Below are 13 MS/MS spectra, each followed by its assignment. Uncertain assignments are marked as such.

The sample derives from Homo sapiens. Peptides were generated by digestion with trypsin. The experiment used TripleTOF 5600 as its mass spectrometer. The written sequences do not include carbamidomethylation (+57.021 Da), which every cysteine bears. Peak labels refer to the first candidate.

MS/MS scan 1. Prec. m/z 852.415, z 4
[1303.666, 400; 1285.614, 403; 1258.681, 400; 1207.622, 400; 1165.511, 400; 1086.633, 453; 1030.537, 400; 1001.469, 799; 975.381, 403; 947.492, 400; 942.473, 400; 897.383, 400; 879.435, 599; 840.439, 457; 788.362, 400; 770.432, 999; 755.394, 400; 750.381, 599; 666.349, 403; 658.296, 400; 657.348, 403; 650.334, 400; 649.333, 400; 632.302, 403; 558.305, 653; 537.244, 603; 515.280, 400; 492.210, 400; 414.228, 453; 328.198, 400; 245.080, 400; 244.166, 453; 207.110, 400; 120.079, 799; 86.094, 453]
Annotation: b6 (770.43), imm(F) (120.08), y7 (750.38), y8 (879.44), imm(L/I) (86.09), y6-NH3 (632.30), b5 (657.35), y6 (649.33), b13-NH3²⁺ (755.39)
What it could be: {"RLCQVLCALGNQLCALLGADSDVETPSNFGK": "60%"}

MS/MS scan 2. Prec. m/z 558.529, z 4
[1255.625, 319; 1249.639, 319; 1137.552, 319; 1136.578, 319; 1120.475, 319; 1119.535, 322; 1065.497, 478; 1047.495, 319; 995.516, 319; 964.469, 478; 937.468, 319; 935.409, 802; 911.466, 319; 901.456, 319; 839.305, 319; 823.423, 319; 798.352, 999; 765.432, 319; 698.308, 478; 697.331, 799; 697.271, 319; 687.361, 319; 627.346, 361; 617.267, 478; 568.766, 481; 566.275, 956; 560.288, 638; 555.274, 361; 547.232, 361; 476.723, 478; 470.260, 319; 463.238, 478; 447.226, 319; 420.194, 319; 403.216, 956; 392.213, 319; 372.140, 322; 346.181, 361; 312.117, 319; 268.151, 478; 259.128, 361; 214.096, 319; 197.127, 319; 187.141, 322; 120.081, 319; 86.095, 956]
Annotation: y6 (798.35), imm(L/I) (86.10), y3 (403.22), y4 (566.28), b8-NH3 (935.41), b8²⁺ (476.72), y8-H2O (964.47), b9 (1065.50), LTM internal (346.18), b10-NH3 (1119.54), y7-H2O²⁺ (447.23), y7 (911.47), b9-H2O (1047.50), b11 (1249.64)
What it could be: {"QNEQMHALLAIALTMYPMR": "90%"}
Elemental formula: C97H159N27O27S3 | Explained intensity: 40% | Order taken from the database: Q1-L8, A10-I11, T14-M15, P17-R19

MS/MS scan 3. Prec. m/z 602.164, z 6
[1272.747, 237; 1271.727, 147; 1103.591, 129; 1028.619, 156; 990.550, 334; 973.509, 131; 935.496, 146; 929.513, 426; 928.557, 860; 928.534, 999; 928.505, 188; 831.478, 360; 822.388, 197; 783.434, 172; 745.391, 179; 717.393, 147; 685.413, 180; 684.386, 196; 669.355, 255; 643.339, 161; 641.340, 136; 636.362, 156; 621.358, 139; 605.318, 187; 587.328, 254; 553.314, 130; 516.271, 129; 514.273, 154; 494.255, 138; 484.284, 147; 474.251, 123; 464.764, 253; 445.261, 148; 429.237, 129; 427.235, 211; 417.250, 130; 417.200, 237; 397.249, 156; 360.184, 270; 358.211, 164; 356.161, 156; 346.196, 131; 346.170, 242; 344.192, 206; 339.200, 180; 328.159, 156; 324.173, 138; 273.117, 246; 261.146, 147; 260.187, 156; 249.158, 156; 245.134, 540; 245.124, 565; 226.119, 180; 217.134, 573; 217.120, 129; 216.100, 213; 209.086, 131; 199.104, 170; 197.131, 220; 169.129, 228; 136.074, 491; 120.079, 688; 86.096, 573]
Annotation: y8 (928.53), imm(F) (120.08), imm(L/I) (86.10), imm(Y) (136.07), y7 (831.48), b6-H2O (587.33), y8²⁺ (464.76), SQG internal (273.12), PFV internal (344.19), b6 (605.32), b4-H2O (339.20), y3 (397.25), y11²⁺ (636.36), y4 (484.28), y11 (1271.73), b10-NH3 (973.51), b11 (1103.59)
What it could be: {"LAATTFISQGIPVYLFSDITPTPFVPFTVSHLK": "60%"}

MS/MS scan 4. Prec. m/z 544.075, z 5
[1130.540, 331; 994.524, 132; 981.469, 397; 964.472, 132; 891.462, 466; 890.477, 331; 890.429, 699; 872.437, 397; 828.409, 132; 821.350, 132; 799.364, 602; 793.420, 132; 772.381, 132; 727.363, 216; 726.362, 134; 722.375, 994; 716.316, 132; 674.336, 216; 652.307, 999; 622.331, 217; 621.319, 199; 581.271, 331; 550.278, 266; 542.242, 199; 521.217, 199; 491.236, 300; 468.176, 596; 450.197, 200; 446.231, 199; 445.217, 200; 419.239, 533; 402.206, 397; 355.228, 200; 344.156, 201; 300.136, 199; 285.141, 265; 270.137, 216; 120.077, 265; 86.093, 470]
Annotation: b6 (652.31), y6 (722.38), b7 (799.36), b4 (468.18), y3 (419.24), y3-NH3 (402.21), y8-H2O (872.44), b9-H2O (981.47), b5 (581.27), b10 (1130.54), b9-H2O²⁺ (491.24), y4 (550.28), AMP internal (300.14), y5 (621.32)
What it could be: {"HSQDLAFLSMLNDIAAVPATAMPFR": "90%"}
Elemental formula: C121H190N32O35S2 | Explained intensity: 53% | Order taken from the database: H1-D4, L8-M10, L11-A19, P23-R25

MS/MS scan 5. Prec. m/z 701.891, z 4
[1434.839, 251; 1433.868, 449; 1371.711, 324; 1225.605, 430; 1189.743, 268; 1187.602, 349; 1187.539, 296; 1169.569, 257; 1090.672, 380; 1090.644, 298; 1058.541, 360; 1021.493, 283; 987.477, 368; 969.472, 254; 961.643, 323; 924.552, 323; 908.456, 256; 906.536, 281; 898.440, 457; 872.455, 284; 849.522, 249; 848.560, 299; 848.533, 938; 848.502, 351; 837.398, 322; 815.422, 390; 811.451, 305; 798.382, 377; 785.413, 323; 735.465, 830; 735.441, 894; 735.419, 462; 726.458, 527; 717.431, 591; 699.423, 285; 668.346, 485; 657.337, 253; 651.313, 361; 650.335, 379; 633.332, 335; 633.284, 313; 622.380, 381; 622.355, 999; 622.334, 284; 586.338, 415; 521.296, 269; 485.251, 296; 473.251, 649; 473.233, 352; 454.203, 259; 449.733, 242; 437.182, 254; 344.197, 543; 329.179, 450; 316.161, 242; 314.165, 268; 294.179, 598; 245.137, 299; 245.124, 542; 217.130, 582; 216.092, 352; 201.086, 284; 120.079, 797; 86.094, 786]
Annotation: y5 (622.36), y7 (848.53), y6 (735.44), imm(F) (120.08), imm(L/I) (86.09), y2 (294.18), y12²⁺ (717.43), PFV internal (344.20), b7 (668.35), b9-H2O (898.44), y12 (1433.87), b8 (815.42), b7-H2O (650.34), b8-NH3 (798.38), b10 (987.48), b7-NH3 (651.31), b11 (1058.54), b14 (1371.71), y9 (1090.64), AE internal (201.09), y10 (1189.74), b5 (454.20), b12-H2O (1169.57), b10-H2O (969.47), b5-NH3 (437.18)
What it could be: {"GPNNATLFTAAEIAPFVEILLTNLFK": "90%"}
Elemental formula: C132H206N30O37 | Explained intensity: 46% | Order taken from the database: G1-A5, T6-L7, T9-A10, E12-A14, P15-F16, E18-I19, T22-L24, F25-K26

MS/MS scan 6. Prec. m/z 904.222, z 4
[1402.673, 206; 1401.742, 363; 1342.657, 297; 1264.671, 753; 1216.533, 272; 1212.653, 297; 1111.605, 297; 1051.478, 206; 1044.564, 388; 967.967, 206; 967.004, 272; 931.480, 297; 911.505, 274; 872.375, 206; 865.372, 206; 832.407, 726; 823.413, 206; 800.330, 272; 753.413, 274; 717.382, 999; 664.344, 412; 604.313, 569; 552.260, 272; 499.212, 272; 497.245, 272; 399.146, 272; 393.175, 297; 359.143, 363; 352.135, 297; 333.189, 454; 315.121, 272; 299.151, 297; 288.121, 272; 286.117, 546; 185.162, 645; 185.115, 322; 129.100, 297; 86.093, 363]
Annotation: y7 (717.38), y12 (1264.67), y8 (832.41), a2 (185.16), y6 (604.31), y3 (333.19), y10 (1044.56), y9 (931.48)
What it could be: {"VLSAEALKPGMLLTGTVSSLEDHGYLVDIGVDGTR": "60%"}

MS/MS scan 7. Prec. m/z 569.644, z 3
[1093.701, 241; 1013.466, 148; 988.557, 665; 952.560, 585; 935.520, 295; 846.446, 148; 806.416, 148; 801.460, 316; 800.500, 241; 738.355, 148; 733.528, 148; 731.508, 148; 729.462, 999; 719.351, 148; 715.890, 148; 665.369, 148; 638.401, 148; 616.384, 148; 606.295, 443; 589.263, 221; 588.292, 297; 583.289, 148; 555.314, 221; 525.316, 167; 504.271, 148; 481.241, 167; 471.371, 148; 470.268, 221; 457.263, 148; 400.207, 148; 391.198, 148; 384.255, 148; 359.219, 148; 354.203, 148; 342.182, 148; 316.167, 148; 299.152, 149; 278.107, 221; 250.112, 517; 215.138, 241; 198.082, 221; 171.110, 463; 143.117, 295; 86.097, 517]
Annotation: y6 (729.46), imm(L/I) (86.10), b5 (606.30), b5-H2O (588.29), y7 (800.50), NILE internal (470.27), b5-NH3 (589.26), b3 (391.20), y5 (616.38), b7 (806.42)
What it could be: {"NYLNTLSTALNILEK": "90%"}
Elemental formula: C76H127N19O25 | Explained intensity: 31% | Order taken from the database: N1-L3, N4-T5, L6-S7, N11-K15

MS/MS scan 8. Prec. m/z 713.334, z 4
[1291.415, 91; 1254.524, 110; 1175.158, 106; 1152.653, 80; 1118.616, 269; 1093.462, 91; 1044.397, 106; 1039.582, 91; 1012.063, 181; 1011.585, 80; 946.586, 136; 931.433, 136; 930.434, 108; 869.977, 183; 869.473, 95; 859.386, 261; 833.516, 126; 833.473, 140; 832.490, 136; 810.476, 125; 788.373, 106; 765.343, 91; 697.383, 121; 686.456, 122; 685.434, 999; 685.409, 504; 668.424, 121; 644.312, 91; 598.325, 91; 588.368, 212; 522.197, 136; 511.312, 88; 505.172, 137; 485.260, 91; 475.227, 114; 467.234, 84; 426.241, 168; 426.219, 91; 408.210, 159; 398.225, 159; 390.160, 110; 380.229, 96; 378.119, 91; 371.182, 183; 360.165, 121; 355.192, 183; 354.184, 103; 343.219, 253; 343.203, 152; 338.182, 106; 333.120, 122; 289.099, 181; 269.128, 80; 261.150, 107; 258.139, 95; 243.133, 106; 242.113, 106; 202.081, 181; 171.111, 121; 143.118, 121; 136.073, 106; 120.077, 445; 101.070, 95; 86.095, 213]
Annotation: y7 (685.43), b8 (859.39), y7²⁺ (343.22), imm(L/I) (86.10), y6 (588.37), a3 (343.20), QFMD internal (522.20), y8 (832.49), b9 (930.43), b7 (788.37), imm(Y) (136.07), PGS internal (242.11), b2 (243.13), imm(Q) (101.07), b5 (644.31)
What it could be: {"IEQLCSGAAYCQFMDMLFPGSIALK": "90%"}
Elemental formula: C126H196N30O37S4 | Explained intensity: 31% | Order taken from the database: I1-E2, Q3-C5, S6-G7, Y10-L17, G20-K25

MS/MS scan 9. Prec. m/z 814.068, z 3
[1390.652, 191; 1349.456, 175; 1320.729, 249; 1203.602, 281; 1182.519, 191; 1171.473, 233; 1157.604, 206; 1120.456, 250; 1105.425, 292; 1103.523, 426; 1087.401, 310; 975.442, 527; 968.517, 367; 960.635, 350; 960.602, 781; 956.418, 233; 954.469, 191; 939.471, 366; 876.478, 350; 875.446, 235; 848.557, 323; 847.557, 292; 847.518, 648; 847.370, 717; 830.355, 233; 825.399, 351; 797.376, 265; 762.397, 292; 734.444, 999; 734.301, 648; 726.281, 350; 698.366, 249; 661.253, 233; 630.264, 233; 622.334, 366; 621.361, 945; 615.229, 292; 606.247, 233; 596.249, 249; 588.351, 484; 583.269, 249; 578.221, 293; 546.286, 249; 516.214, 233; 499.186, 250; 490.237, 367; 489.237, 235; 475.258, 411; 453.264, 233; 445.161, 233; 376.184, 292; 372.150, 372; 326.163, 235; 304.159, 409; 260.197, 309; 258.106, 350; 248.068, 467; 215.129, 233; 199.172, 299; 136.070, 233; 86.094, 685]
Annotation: y6 (734.44), y5 (621.36), y8 (960.60), imm(L/I) (86.09), y7 (847.52), LFDV internal (475.26), b5-H2O (372.15), y2 (260.20), LFD internal (376.18), b7-NH3 (615.23), b12 (1120.46)
What it could be: {"ASSSGNQESSGQSCIILLFDVIK": "90%"}
Elemental formula: C103H170N28O38S | Explained intensity: 28% | Order taken from the database: A1-Q12, S13-I15, F19-V21, I22-K23

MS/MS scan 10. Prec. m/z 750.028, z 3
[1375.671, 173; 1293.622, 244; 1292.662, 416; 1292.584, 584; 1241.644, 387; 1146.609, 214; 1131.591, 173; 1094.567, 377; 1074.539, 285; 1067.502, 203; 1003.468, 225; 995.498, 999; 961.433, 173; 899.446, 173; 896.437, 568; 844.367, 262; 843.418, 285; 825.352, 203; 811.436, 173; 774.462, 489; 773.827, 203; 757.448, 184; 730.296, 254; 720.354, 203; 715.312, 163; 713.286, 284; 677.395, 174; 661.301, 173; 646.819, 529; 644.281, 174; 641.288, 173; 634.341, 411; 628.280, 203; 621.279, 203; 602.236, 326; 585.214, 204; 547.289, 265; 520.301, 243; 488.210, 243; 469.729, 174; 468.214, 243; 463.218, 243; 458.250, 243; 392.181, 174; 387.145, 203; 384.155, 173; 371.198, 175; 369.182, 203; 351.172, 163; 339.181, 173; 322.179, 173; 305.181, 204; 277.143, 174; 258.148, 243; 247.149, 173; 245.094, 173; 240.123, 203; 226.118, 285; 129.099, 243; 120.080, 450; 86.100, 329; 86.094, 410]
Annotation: y10²⁺ (646.82), imm(F) (120.08), imm(L/I) (86.09), b5 (602.24), b7-NH3 (713.29), b7 (730.30), y2-H2O (258.15), b5-NH3 (585.21), b8-H2O (825.35), b3 (387.15), y8 (1067.50)
What it could be: {"QEESQAGIIPQLCEELFEK": "90%"}
Elemental formula: C97H154N24O35S | Explained intensity: 20% | Order taken from the database: Q1-E3, S4-Q5, A6-G7, P10-Q11, L12-K19

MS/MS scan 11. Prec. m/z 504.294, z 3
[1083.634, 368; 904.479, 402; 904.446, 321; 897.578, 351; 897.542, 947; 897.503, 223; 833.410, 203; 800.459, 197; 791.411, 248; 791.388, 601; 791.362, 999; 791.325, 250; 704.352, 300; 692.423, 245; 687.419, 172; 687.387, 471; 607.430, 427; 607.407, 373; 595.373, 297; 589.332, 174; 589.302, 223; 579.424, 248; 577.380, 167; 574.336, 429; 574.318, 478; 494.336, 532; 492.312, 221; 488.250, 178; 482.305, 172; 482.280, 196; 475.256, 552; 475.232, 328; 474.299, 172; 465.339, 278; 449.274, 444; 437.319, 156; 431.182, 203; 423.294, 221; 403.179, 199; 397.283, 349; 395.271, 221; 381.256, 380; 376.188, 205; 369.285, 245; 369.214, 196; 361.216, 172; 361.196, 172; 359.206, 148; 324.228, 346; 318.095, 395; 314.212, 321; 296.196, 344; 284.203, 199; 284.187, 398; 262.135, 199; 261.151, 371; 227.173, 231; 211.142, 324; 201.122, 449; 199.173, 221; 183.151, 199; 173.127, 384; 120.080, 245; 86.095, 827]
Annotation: imm(L/I) (86.10), y7 (791.39), b5 (494.34), b6 (607.41), b4 (397.28), y8 (904.45), y6 (704.35), a6 (579.42), a4 (369.29), y2 (262.14), b3 (284.20), y5 (589.33), y3 (361.22), y4 (474.30)
What it could be: {"LGLIPLISDDIVDK": "99%"}
Elemental formula: C69H119N15O22 | Explained intensity: 23% | Order taken from the database: L1-L3, D13-K14

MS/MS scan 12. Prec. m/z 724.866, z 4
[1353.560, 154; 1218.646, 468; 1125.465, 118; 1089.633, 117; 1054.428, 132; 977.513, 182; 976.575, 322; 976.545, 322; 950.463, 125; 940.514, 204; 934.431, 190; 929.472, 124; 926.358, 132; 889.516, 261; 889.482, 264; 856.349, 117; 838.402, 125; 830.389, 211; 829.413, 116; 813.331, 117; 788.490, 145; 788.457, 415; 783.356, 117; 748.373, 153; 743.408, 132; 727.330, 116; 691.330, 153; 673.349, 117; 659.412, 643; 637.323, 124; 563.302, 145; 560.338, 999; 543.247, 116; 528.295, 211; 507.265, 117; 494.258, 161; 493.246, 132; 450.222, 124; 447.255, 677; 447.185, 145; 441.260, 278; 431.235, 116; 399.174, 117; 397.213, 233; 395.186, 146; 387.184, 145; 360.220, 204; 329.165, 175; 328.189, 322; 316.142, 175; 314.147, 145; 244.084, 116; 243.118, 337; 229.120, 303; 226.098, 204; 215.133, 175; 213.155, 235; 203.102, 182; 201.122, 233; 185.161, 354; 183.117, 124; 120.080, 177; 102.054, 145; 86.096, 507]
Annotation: y5 (560.34), y4 (447.26), y6 (659.41), imm(L/I) (86.10), y11 (1218.65), y7 (788.46), b3 (328.19), y9 (976.55), y8 (889.48), IS internal (201.12), b5 (528.30), y3 (360.22), imm(F) (120.08), b7 (748.37), imm(E) (102.05), NQA internal (314.15), b6-H2O (673.35), y10 (1089.63)
What it could be: {"LVDISYGGENGFNQAIELSTEVLSNVK": "90%"}
Elemental formula: C127H202N32O45 | Explained intensity: 44% | Order taken from the database: L1-D3, I4-S5, Y6-G7, G8-I16, N25-K27

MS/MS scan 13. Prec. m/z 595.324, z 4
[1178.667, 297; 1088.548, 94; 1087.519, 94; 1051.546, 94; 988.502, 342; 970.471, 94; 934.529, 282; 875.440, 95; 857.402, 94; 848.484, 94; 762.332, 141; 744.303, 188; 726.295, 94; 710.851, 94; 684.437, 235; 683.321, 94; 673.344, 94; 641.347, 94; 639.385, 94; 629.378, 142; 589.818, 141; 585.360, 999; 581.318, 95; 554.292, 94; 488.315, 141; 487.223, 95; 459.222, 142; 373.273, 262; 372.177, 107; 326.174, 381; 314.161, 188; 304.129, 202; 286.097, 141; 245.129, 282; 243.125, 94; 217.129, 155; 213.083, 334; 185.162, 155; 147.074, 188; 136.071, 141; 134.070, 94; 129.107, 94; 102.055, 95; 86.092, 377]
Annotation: y5 (585.36), PDI internal (326.17), b9 (988.50), y10 (1178.67), y8 (934.53), y6 (684.44), a2 (147.07), b7-H2O (744.30), y4 (488.32), y10²⁺ (589.82), b7 (762.33), imm(E) (102.06), y10-NH3²⁺ (581.32), b8-H2O (857.40), b9-H2O (970.47)
What it could be: {"SSELEESLLVLPFSYVPDILK": "90%"}
Elemental formula: C111H176N22O35 | Explained intensity: 47% | Order taken from the database: S1-S7, V10-L11, P12-F13, S14-Y15, D18-K21